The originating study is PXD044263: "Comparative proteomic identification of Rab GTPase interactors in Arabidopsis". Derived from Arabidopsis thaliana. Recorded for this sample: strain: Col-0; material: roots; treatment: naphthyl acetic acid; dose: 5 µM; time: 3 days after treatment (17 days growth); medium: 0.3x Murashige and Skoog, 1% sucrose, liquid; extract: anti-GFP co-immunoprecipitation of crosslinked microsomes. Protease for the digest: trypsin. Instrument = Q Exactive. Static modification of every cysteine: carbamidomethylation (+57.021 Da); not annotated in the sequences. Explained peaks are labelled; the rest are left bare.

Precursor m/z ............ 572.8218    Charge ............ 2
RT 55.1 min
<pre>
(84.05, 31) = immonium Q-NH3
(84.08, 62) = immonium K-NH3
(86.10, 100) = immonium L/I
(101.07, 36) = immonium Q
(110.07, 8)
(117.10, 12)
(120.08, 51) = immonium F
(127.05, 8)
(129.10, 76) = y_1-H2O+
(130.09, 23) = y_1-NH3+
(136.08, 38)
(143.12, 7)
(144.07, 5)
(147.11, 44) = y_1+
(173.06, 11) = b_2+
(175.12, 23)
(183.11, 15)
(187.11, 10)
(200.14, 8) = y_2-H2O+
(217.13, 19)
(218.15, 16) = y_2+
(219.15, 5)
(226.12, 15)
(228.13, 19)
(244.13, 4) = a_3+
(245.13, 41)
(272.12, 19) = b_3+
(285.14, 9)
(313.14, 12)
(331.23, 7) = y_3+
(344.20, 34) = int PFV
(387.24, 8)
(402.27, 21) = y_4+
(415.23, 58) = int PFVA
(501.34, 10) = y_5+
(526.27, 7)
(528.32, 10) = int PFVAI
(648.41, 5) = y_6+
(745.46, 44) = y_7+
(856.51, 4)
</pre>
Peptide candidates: {"GDVQPFVAIAK": 0.99}
Monoisotopic mass: 1143.6288 Da; Explained intensity: 72%; Bonds covered: 9 of 10; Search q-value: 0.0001; Residues the ladder does not order: G1-D2